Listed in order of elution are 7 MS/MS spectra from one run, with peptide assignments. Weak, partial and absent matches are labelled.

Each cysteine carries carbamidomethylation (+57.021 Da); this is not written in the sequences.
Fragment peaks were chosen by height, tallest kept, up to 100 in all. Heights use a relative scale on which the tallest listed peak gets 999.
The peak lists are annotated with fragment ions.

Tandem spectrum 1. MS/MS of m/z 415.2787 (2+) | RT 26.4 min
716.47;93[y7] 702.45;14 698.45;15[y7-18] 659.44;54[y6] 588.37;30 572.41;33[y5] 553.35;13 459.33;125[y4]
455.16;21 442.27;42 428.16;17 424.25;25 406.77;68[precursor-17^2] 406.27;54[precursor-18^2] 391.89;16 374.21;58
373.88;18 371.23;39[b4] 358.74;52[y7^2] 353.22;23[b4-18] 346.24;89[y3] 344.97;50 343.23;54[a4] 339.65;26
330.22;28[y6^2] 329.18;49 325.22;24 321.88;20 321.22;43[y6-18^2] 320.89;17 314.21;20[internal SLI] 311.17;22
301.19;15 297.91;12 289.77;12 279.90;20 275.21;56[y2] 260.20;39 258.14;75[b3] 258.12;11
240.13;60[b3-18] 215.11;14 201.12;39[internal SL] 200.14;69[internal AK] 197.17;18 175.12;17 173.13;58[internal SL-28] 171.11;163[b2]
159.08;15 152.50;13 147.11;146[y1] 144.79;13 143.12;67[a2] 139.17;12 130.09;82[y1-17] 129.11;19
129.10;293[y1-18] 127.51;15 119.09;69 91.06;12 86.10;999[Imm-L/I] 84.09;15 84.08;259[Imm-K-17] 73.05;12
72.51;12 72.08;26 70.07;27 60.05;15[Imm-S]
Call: LGSLIAKK (99%)
Elemental formula: C38H72N10O10
Precursor error: -0.5 ppm
Intensity explained: 78%
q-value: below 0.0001

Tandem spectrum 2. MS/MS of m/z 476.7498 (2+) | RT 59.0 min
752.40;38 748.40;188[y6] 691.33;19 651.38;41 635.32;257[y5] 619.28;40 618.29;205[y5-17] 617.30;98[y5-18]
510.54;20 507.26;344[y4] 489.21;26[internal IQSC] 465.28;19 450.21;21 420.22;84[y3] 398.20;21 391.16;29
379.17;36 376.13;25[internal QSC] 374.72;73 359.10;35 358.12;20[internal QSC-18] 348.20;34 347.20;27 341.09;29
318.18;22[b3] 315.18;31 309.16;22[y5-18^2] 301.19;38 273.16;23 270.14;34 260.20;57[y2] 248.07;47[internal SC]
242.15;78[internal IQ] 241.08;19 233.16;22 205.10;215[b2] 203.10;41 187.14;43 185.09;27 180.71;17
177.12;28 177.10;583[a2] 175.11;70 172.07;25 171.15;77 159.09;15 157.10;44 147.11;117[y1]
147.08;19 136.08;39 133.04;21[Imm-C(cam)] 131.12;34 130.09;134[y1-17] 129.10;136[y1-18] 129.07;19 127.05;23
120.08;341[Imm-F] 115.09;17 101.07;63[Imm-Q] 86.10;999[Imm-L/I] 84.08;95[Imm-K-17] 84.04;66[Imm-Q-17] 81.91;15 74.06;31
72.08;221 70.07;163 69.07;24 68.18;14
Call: GFIQSCLK (99%)
Elemental formula: C42H69N11O12S
Precursor error: +0.3 ppm
Intensity explained: 72%
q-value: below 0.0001

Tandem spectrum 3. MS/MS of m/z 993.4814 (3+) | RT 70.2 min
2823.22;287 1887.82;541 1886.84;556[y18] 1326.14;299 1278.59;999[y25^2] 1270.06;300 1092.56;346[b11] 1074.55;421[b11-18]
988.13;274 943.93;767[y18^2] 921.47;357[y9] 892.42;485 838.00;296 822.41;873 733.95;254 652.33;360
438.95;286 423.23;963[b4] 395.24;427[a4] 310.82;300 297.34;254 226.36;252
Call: TLAHPASVDSIPSSANQEDHVSMGTIASR (60%)

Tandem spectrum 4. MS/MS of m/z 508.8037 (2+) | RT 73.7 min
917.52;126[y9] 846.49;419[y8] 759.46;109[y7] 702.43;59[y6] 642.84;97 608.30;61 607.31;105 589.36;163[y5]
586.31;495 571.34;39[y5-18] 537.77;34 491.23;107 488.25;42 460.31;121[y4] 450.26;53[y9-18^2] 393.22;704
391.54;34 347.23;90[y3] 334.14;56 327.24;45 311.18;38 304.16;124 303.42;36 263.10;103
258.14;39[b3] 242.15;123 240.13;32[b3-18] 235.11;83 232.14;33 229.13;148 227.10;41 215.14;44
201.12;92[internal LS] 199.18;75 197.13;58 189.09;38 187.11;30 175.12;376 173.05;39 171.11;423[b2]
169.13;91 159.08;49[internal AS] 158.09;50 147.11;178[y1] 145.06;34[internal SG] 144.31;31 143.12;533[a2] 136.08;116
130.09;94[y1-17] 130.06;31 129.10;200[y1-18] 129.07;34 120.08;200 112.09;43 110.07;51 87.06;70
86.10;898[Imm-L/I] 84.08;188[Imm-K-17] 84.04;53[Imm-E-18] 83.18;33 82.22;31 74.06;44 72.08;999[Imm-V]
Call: VASGIELSLK (99%)
Elemental formula: C45H81N11O15
Precursor error: +1.5 ppm
Intensity explained: 56%
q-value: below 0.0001

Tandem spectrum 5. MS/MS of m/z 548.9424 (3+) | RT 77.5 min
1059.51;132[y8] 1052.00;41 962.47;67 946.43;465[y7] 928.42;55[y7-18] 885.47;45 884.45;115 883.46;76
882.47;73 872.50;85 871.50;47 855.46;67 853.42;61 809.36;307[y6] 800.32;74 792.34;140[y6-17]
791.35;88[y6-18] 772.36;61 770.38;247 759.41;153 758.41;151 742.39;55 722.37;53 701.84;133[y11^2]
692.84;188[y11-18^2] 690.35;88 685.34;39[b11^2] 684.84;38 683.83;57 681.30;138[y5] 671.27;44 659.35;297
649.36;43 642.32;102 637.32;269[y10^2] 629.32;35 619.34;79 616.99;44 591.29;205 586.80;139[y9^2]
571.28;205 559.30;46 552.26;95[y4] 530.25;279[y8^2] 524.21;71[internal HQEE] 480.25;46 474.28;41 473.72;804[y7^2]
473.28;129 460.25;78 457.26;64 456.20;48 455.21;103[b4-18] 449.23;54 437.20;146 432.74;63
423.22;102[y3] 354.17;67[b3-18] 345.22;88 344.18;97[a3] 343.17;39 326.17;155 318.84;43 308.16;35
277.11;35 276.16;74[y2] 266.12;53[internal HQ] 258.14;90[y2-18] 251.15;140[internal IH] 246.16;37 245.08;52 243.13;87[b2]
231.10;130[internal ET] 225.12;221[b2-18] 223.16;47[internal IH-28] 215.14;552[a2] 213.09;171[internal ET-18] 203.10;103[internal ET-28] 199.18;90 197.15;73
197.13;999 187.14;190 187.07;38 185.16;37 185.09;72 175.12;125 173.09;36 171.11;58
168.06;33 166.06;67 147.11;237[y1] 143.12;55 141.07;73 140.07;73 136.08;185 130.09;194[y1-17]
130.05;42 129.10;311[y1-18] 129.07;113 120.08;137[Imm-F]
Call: ELETLIHQEEFEK (99%)
Elemental formula: C73H113N17O26
Precursor error: +0.7 ppm
Intensity explained: 50%
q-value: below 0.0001
Another precursor seems to contribute: RADLDAQLVADNIAR/3 at m/z 547.63, with y1 175.12, y2 246.16, b3 343.17, y4 473.28, b5 571.28, b6 642.32, y6 659.35, y7 758.41, b7 770.38, y8 871.50, b8 883.46

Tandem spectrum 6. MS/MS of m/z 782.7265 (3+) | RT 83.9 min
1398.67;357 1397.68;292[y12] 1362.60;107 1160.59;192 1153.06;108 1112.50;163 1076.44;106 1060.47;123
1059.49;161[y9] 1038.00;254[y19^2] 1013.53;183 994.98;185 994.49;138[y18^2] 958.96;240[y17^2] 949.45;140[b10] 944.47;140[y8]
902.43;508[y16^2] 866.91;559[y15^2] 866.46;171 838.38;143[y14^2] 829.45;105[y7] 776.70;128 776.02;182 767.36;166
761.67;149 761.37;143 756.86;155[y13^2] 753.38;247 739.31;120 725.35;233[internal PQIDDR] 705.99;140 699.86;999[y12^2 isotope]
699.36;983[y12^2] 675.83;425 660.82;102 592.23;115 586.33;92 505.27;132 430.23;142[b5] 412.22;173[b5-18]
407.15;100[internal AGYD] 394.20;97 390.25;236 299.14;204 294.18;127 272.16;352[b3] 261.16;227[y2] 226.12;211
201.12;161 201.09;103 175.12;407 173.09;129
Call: TGISALAGYDPQIDDRSPEVNK (99%)
Elemental formula: C100H160N28O37
Precursor error: +3.3 ppm
Intensity explained: 52%
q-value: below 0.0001

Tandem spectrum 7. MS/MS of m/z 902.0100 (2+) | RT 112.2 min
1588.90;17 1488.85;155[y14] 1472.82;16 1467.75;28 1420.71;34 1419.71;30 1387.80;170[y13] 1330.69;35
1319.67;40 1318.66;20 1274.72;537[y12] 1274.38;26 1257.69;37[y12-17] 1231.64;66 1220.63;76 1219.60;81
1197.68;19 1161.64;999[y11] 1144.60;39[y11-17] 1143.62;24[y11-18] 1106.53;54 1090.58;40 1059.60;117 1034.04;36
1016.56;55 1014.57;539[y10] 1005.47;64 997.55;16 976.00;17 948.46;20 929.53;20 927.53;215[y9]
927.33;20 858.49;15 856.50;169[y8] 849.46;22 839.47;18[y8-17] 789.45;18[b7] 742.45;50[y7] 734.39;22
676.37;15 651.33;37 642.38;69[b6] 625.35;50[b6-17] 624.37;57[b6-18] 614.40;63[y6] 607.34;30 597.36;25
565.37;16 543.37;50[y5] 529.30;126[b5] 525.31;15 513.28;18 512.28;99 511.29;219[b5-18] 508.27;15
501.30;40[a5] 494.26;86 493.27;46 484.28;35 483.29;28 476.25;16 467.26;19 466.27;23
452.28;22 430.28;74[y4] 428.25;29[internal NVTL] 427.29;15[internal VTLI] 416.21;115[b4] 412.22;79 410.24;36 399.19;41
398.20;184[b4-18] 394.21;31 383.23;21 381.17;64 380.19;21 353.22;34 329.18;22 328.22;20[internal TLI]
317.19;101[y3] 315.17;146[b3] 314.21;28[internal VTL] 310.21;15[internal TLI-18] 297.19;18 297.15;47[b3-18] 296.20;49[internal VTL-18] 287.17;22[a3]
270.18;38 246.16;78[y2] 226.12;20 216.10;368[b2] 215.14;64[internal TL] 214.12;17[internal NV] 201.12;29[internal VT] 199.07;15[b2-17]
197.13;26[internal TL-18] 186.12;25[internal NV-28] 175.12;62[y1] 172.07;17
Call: TNVTLIFSANQALLAAR (99%)
Elemental formula: C80H135N23O24
Precursor error: +0.2 ppm
Intensity explained: 72%
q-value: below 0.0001

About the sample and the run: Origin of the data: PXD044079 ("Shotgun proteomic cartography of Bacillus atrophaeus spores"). The sample was sourced from Bacillus atrophaeus ATCC 9372. Sample details: strain: ATCC 9372; material: spores; extract: SDS-PAGE single band, trypsin digest. Enzyme: trypsin. Instrument: Q Exactive HF.